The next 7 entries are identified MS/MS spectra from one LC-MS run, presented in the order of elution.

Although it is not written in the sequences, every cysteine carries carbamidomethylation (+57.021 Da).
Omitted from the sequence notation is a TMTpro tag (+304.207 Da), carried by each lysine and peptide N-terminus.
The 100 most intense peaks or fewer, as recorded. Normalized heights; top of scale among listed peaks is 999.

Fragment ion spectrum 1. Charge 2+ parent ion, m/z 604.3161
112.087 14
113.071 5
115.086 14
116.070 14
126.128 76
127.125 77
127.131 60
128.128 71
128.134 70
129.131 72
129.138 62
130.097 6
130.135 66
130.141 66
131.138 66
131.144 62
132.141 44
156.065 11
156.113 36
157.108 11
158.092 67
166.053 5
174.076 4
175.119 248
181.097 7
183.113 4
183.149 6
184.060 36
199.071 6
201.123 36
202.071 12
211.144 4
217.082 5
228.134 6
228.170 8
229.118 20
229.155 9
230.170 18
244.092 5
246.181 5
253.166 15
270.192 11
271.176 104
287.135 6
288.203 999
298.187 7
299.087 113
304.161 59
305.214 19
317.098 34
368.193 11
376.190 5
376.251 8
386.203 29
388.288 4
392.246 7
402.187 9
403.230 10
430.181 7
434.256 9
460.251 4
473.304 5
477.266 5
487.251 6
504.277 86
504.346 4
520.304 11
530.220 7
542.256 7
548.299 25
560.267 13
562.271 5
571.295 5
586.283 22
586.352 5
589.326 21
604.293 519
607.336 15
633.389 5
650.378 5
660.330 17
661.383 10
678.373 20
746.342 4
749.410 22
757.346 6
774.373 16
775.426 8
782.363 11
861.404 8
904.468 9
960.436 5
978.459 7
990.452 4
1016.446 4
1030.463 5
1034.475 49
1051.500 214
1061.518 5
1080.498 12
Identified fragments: 175.119 y1 +R, 304.161 y2 +E, 660.330 y5 +LNE, 774.373 y6 +N, 434.256 b1 +E, 548.299 b2 +N, 661.383 b3 +L, 775.426 b4 +N, 904.468 b5 +E, 157.108 y1-H2O, 158.092 y1-NH3, 287.135 y2-NH3, 530.220 y4-NH3, 757.346 y6-NH3, 520.304 a2, 633.389 a3, 112.087 Imm-R-NH3, 305.214 cleaved tag, 126.128 reporter, 127.125 reporter, 127.131 reporter, 128.128 reporter, 128.134 reporter, 129.131 reporter, 129.138 reporter, 130.135 reporter, 130.141 reporter, 131.138 reporter, 131.144 reporter, 132.141 reporter
ID: ENLNEER
Assignment confidence: 0.95
Alternative assignments: none found
Formula: C43[13C]7H83N13[15N]2O19; Monoisotopic mass: 1206.6165 Da; Share of listed intensity explained: 33%; Protein: UPF3 regulator of nonsense transcripts homolog B (yeast) (Upf3b, Q3ULL6); Species: Mus musculus

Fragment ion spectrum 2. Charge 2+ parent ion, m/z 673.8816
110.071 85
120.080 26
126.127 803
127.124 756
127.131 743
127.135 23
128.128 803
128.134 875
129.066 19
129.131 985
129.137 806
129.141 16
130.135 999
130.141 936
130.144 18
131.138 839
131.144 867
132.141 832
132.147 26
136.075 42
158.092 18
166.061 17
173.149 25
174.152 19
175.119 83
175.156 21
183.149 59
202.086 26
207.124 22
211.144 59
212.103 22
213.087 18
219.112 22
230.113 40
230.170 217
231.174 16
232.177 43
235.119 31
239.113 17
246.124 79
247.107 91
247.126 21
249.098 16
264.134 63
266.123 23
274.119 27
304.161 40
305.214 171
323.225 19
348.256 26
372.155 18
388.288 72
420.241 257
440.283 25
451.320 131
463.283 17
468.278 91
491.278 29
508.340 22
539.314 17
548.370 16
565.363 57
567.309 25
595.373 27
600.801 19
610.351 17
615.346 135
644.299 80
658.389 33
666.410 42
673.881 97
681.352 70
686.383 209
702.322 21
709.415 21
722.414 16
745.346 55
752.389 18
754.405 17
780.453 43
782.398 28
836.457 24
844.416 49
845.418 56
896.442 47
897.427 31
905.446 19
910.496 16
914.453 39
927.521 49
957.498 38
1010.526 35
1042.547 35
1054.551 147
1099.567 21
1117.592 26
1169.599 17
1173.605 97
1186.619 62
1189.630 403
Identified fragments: 451.320 y1 +K, 508.340 y2 +G, 595.373 y3 +S, 709.415 y4 +N, 927.521 y6 +AF, 420.241 b1 +D, 491.278 b2 +A, 752.389 b4 +FN, 896.442 b6 +SG, 910.496 y6-NH3, 463.283 a2, 610.351 a3, 673.881 parent++, 120.080 Imm-F, 305.214 cleaved tag, 126.127 reporter, 127.124 reporter, 127.131 reporter, 127.135 reporter, 128.128 reporter, 128.134 reporter, 129.131 reporter, 129.137 reporter, 129.141 reporter, 130.135 reporter, 130.141 reporter, 130.144 reporter, 131.138 reporter, 131.144 reporter, 132.141 reporter, 132.147 reporter
ID: DAFNSGK
Assignment confidence: 0.99
Alternative assignments: none found
Formula: C47[13C]14H97N11[15N]4O18; Monoisotopic mass: 1345.7487 Da; Share of listed intensity explained: 76%

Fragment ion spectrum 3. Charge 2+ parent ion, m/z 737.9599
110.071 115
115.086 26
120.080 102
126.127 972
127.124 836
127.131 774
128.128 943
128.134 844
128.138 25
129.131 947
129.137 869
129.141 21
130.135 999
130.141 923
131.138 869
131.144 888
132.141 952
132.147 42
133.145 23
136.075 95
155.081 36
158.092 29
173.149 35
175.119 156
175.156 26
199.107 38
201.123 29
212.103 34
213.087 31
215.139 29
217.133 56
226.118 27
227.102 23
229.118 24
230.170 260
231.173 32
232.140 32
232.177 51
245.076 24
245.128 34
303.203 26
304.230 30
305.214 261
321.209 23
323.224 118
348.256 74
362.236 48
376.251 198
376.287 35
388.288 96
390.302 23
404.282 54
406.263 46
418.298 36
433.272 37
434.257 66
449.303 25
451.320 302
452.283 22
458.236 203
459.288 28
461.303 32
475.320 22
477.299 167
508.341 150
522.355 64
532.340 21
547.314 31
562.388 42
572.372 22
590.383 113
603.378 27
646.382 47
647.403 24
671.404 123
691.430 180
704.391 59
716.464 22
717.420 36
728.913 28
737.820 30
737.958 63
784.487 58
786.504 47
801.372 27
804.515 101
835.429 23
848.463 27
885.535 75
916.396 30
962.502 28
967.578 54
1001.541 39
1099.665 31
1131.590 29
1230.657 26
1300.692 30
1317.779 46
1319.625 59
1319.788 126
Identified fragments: 451.320 y1 +K, 508.341 y2 +G, 671.404 y3 +Y, 784.487 y4 +L, 885.535 y5 +T, 1099.665 y7 +TI, 376.251 b1 +A, 477.299 b2 +T, 590.383 b3 +I, 691.430 b4 +T, 804.515 b5 +L, 967.578 b6 +Y, 459.288 b2-H2O, 572.372 b3-H2O, 786.504 b5-H2O, 348.256 a1, 449.303 a2, 562.388 a3, 737.958 parent++, 136.075 Imm-Y, 305.214 cleaved tag, 126.127 reporter, 127.124 reporter, 127.131 reporter, 128.128 reporter, 128.134 reporter, 128.138 reporter, 129.131 reporter, 129.137 reporter, 129.141 reporter, 130.135 reporter, 130.141 reporter, 131.138 reporter, 131.144 reporter, 132.141 reporter, 132.147 reporter, 133.145 reporter
ID: ATITLYGK
Assignment confidence: 0.99
Alternative assignments: none found
Formula: C56[13C]14H117N11[15N]4O18; Monoisotopic mass: 1473.9052 Da; Share of listed intensity explained: 81%; Protein: Cell surface hyaluronidase (Cemip2, Q5FWI3); Species: Mus musculus

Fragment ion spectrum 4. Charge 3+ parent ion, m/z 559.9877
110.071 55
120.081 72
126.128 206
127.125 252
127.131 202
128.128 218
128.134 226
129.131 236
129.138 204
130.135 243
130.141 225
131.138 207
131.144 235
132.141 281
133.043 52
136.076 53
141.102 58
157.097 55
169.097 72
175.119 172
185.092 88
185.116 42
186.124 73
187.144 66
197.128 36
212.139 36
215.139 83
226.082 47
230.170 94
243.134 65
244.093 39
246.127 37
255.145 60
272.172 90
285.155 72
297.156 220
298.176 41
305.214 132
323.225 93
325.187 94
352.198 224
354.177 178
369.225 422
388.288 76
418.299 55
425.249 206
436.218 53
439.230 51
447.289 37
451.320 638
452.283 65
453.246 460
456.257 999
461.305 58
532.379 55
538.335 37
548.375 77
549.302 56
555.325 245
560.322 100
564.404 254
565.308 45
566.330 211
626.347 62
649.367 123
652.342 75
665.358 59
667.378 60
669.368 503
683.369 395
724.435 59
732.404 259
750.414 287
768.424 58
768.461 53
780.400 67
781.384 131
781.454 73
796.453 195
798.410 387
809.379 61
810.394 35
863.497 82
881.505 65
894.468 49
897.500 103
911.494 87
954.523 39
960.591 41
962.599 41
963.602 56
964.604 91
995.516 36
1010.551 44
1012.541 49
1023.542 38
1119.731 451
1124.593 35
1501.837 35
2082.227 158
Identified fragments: 451.320 y1 +K, 564.404 y2 +I, 724.435 y3 +C, 781.454 y4 +G, 452.283 b1 +F, 626.347 b3 +SS, 683.369 b4 +G, 796.453 b5 +I, 897.500 b6 +T, 954.523 b7 +G, 665.358 b4-H2O, 768.461 a5, 120.081 Imm-F, 133.043 Imm-C(cam), 305.214 cleaved tag, 126.128 reporter, 127.125 reporter, 127.131 reporter, 128.128 reporter, 128.134 reporter, 129.131 reporter, 129.138 reporter, 130.135 reporter, 130.141 reporter, 131.138 reporter, 131.144 reporter, 132.141 reporter
ID: FSSGITGCIK
Assignment confidence: 0.99
Alternative assignments: none found
Formula: C62[13C]14H126N14[15N]4O21S; Monoisotopic mass: 1676.9417 Da; Share of listed intensity explained: 36%; Protein: Basement membrane-specific heparan sulfate proteoglycan core protein (Hspg2, Q05793); Species: Mus musculus

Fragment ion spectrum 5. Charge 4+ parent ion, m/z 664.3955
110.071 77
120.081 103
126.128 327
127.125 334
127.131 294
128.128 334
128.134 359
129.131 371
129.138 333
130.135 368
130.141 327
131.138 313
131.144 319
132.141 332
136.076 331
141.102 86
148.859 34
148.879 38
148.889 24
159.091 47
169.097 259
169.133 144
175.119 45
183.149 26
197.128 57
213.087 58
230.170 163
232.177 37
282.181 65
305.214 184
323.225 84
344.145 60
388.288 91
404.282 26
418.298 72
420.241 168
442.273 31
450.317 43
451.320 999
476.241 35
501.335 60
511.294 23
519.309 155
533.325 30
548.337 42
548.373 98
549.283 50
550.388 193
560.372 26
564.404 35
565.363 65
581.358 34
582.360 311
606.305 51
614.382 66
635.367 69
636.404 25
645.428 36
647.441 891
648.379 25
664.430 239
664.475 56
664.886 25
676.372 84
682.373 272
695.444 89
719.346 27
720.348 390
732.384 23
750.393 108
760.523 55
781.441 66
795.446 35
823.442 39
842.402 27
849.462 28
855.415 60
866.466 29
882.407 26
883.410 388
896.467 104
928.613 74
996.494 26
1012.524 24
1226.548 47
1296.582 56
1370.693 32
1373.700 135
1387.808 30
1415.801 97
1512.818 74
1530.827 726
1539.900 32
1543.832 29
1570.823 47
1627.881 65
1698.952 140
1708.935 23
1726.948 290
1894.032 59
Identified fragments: 451.320 y1 +K, 550.388 y2 +V, 647.441 y3 +P, 760.523 y4 +L, 928.613 y6 +PA, 420.241 b1 +D, 519.309 b2 +V, 682.373 b3 +Y, 781.441 b4 +V, 896.467 b5 +D, 1415.801 b7 +SK, 1530.827 b8 +D, 1627.881 b9 +P, 1726.948 b10 +V, 1512.818 b8-H2O, 1708.935 b10-H2O, 1387.808 a7, 1698.952 a10, 141.102 internal PA-CO, 169.097 internal PA, 169.133 internal PV-CO, 197.128 internal PV, 213.087 internal DP, 282.181 internal PAL, 548.337 internal KD, 635.367 internal DSK, 750.393 internal DSKD, 136.076 Imm-Y, 305.214 cleaved tag, 126.128 reporter, 127.125 reporter, 127.131 reporter, 128.128 reporter, 128.134 reporter, 129.131 reporter, 129.138 reporter, 130.135 reporter, 130.141 reporter, 131.138 reporter, 131.144 reporter, 132.141 reporter
ID: DVYVDSKDPVPALPVK
Assignment confidence: 0.99
Alternative assignments: none found
Formula: C104[13C]21H203N21[15N]6O34; Monoisotopic mass: 2653.5512 Da; Share of listed intensity explained: 71%; Protein: NADH dehydrogenase [ubiquinone] 1 alpha subcomplex assembly factor 4 (Ndufaf4, Q9D1H6); Species: Mus musculus
Looks chimeric with: DEGNYLDDALMK, 3+, precursor 664.68. Ions: 549.283 b2, 582.360 y2, 606.305 b3, 695.444 y3, 720.348 b4, 883.410 b5, 996.494 b6, 1226.548 b8

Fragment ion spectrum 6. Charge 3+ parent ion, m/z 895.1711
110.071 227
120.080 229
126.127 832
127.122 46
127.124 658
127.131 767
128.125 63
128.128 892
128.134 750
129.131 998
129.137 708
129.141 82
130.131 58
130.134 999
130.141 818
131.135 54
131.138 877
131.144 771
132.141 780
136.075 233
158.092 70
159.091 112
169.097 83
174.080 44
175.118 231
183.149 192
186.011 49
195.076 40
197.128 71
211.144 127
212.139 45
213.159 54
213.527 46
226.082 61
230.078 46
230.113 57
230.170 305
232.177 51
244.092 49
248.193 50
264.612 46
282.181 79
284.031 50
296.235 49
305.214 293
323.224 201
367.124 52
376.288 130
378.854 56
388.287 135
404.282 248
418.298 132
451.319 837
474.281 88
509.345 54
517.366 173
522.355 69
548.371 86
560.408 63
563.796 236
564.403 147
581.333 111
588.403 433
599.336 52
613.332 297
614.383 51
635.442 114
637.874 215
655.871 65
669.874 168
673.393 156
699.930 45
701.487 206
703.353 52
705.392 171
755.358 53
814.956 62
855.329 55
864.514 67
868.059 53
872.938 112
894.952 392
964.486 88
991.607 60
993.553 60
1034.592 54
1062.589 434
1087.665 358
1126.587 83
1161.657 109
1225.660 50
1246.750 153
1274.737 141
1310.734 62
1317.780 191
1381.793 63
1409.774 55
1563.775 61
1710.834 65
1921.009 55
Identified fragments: 451.319 y1 +K, 564.403 y2 +I, 635.442 y3 +A, 864.514 y5 +ND, 993.553 y6 +E, 1274.737 y9 +PLA, 637.874 y9++, 673.393 y10++ +A, 1126.587 b6, 563.796 b6++, 1225.660 b7 +V, 613.332 b7++, 669.874 b8++ +L, 1409.774 b9 +A, 705.392 b9++, 1062.589 b6-CH4SO, 1161.657 b7-CH4SO, 282.181 internal LAP, 120.080 Imm-F, 305.214 cleaved tag, 126.127 reporter, 127.122 reporter, 127.124 reporter, 127.131 reporter, 128.125 reporter, 128.128 reporter, 128.134 reporter, 129.131 reporter, 129.137 reporter, 129.141 reporter, 130.131 reporter, 130.134 reporter, 130.141 reporter, 131.135 reporter, 131.138 reporter, 131.144 reporter, 132.141 reporter
ID: REM[Oxidation]IFEVLAPLAENDAIK
Assignment confidence: 0.99
Alternative assignments: none found
Formula: C108[13C]14H201N25[15N]4O35S; Monoisotopic mass: 2682.4912 Da; Share of listed intensity explained: 67%

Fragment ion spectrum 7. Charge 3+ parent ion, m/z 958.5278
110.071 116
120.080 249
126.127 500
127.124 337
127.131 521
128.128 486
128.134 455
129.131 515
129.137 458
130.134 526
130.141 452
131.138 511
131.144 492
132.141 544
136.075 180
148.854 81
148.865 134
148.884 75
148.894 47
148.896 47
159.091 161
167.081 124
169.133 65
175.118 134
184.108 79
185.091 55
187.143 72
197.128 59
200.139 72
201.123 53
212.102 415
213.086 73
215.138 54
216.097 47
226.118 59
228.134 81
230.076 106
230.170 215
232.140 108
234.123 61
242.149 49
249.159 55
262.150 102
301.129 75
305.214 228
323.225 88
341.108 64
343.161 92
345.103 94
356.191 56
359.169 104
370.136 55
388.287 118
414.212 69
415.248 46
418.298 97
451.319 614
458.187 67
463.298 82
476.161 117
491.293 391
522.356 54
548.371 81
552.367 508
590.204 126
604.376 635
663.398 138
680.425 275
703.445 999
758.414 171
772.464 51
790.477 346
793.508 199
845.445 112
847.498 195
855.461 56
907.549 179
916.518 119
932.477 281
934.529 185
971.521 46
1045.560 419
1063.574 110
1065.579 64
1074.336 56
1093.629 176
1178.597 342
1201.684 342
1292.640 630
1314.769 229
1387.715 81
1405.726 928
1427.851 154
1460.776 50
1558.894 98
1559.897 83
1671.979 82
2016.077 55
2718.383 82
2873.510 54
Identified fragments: 451.319 y1 +K, 552.367 y2 +T, 680.425 y3 +Q, 793.508 y4 +L, 907.549 y5 +N, 1093.629 y6 +W, 491.293 b1 +W, 604.376 b2 +I, 703.445 b3 +V, 790.477 b4 +S, 847.498 b5 +G, 934.529 b6 +S, 1063.574 b7 +E, 1178.597 b8 +D, 1292.640 b9 +N, 1405.726 b10 +L, 663.398 y3-NH3, 772.464 b4-H2O, 916.518 b6-H2O, 1045.560 b7-H2O, 1387.715 b10-H2O, 463.298 a1, 200.139 internal NL-CO, 228.134 internal NL, 230.076 internal DN, 242.149 internal LQ, 301.129 internal WN, 343.161 internal DNL, 356.191 internal NLQ, 414.212 internal IWN, 136.075 Imm-Y, 159.091 Imm-W, 305.214 cleaved tag, 126.127 reporter, 127.124 reporter, 127.131 reporter, 128.128 reporter, 128.134 reporter, 129.131 reporter, 129.137 reporter, 130.134 reporter, 130.141 reporter, 131.138 reporter, 131.144 reporter, 132.141 reporter
ID: WIVSGSEDNLVYIWNLQTK
Assignment confidence: 0.99
Alternative assignments: none found
Formula: C121[13C]14H207N27[15N]4O37; Monoisotopic mass: 2872.5620 Da; Share of listed intensity explained: 72%; Protein: WD repeat-containing protein 5 (Wdr5, P61965); Species: Mus musculus

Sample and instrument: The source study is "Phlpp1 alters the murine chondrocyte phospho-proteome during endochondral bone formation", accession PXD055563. The analysed material came from Mus musculus. Protease used: trypsin. The mass spectrometer was Orbitrap Fusion Lumos.